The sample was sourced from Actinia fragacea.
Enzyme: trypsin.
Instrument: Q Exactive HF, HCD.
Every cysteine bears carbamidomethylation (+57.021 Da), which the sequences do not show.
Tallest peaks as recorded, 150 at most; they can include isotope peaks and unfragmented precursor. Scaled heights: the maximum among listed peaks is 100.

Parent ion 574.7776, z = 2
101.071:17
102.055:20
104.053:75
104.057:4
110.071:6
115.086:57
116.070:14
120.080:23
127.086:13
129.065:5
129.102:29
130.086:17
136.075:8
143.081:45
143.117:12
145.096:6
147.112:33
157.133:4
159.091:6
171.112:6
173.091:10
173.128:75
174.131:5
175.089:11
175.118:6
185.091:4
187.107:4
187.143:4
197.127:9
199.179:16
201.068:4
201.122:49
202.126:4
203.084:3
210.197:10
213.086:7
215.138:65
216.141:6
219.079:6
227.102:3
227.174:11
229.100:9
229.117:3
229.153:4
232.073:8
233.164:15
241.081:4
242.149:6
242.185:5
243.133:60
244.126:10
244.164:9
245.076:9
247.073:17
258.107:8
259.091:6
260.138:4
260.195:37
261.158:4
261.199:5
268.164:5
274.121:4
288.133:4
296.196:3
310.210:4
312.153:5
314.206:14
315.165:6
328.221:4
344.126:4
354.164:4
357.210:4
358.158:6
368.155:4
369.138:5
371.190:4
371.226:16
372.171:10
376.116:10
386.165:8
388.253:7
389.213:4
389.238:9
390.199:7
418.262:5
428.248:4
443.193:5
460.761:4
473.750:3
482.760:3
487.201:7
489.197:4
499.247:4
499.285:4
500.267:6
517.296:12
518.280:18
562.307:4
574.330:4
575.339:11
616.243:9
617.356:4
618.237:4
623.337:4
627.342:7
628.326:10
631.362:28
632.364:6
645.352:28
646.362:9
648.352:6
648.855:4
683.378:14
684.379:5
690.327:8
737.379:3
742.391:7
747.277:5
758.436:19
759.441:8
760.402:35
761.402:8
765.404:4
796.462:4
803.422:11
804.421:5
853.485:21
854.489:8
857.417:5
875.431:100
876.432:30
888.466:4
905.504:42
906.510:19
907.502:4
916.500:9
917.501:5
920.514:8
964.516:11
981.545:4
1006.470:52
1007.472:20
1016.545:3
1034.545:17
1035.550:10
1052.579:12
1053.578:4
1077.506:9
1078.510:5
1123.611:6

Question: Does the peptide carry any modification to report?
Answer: None to report.

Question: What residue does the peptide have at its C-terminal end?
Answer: It is lysine (K).

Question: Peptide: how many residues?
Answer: Residues: 10.

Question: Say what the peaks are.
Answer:
147.112: y1 +K
260.195: y2 +L
389.238: y3 +E
518.280: y4 +E
631.362: y5 +L
760.402: y6 +E
875.431: y7 +D
1006.470: y8 +M
1077.506: y9 +A
143.081: b2 +AA
274.121: b3 +M
129.102: y1-H2O
130.086: y1-NH3
242.185: y2-H2O
371.226: y3-H2O
500.267: y4-H2O
742.391: y6-H2O
857.417: y7-H2O
115.086: a2
358.158: internal DEL
376.116: internal MDE
487.201: internal DELE
489.197: internal MDEL
102.055: imm E
104.053: imm M
261.199: y2 isotope
632.364: y5 isotope
761.402: y6 isotope
876.432: y7 isotope
1007.472: y8 isotope
1078.510: y9 isotope

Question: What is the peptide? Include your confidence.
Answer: AAMDELEELK
ID confidence: 0.99
Other contenders: -

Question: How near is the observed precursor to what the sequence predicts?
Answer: Referenced to the computed m/z of 574.7788, the error is -2.1 ppm.